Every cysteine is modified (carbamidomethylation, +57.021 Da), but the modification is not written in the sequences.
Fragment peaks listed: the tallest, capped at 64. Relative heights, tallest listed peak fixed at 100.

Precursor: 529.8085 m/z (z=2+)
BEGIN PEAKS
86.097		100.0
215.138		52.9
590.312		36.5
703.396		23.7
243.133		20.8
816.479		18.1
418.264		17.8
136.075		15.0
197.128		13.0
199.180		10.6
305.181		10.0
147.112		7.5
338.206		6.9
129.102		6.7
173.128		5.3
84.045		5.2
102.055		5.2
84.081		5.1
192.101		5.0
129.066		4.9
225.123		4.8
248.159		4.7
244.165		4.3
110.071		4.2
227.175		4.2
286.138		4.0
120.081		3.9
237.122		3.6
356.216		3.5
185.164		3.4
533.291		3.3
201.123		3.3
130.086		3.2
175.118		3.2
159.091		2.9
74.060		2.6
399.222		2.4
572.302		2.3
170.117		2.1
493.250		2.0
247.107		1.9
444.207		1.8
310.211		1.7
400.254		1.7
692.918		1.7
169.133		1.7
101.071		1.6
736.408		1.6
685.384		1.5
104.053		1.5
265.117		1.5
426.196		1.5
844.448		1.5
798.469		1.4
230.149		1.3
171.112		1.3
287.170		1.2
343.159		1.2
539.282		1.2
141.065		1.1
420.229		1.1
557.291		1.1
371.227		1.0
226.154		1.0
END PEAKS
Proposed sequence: EILLGDLGTK (99%)
Calculated monoisotopic mass: 1057.6019 Da | Explained intensity: 79% | Bond coverage: 8 of 9 | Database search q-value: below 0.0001 | Order taken from the database: E1-I2
Fragment matches:
| m/z | ion |
|---|---|
| 74.060 | immonium T |
| 84.045 | immonium E-H2O |
| 84.081 | immonium K-NH3 |
| 86.097 | immonium L/I |
| 102.055 | a1 |
| 129.102 | y1-H2O |
| 130.086 | y1-NH3 |
| 147.112 | y1 |
| 171.112 | int. LG |
| 199.180 | int. IL-CO |
| 215.138 | a2 |
| 225.123 | b2-H2O |
| 227.175 | int. IL |
| 230.149 | y2-H2O |
| 243.133 | b2 |
| 248.159 | y2 |
| 286.138 | int. LGD |
| 287.170 | y3-H2O |
| 305.181 | y3 |
| 338.206 | b3-H2O |
| 343.159 | int. GDLG |
| 356.216 | b3 |
| 399.222 | int. LLGD |
| 400.254 | y4-H2O |
| 418.264 | y4 |
| 533.291 | y5 |
| 572.302 | y6-H2O |
| 590.312 | y6 |
| 685.384 | y7-H2O |
| 703.396 | y7 |
| 798.469 | y8-H2O |
| 816.479 | y8 |

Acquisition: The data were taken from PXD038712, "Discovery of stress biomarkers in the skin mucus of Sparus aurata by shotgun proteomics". Organism of origin: Sparus aurata. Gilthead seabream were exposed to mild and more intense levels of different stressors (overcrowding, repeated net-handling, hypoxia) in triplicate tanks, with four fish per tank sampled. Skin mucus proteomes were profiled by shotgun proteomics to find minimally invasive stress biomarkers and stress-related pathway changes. Recorded for this sample: material: skin mucus; treatment: hypoxia. Digestion of the proteins employed trypsin. Note that the instrument was Q Exactive.